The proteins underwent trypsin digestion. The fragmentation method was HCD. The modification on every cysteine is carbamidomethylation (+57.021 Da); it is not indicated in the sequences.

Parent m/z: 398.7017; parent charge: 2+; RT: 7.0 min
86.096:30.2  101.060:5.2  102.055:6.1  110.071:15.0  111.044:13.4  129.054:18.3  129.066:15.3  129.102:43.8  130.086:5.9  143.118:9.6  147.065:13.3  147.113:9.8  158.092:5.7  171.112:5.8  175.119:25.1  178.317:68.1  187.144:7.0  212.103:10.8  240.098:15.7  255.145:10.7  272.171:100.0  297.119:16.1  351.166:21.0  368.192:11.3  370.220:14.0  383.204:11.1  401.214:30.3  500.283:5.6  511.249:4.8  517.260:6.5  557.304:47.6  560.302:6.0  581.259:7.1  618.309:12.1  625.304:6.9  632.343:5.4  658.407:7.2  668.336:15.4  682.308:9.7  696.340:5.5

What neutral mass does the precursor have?
795.389 Da, i.e. (m/z − 1.00728) × 2.

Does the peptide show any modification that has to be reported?
Yes, it bears cyclisation to pyroglutamate on the N-terminus.

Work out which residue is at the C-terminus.
R = arginine.

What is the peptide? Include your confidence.
1) [-17.0265]-QQGVEPR - 99%

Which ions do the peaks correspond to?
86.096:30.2[?]  101.060:5.2[?]  102.055:6.1[imm E]  110.071:15.0[?]  111.044:13.4[?]  129.054:18.3[?]  129.066:15.3[?]  129.102:43.8[?]  130.086:5.9[?]  143.118:9.6[?]  147.065:13.3[?]  147.113:9.8[?]  158.092:5.7[y1-NH3]  171.112:5.8[?]  175.119:25.1[y1]  178.317:68.1[?]  187.144:7.0[?]  212.103:10.8[a2]  240.098:15.7[b2]  255.145:10.7[y2-NH3]  272.171:100.0[y2]  297.119:16.1[b3]  351.166:21.0[?]  368.192:11.3[?]  370.220:14.0[?]  383.204:11.1[y3-H2O]  401.214:30.3[y3]  500.283:5.6[y4]  511.249:4.8[?]  517.260:6.5[?]  557.304:47.6[y5]  560.302:6.0[?]  581.259:7.1[?]  618.309:12.1[?]  625.304:6.9[?]  632.343:5.4[?]  658.407:7.2[?]  668.336:15.4[y6-NH3]  682.308:9.7[?]  696.340:5.5[?]

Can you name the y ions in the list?
y1, y2, y3, y4 and y5.

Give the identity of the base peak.
That's y2 at m/z 272.171, in other words the last 2 residues (PR), charge 1+.

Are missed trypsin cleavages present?
Count: 0.

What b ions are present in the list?
b2 and b3.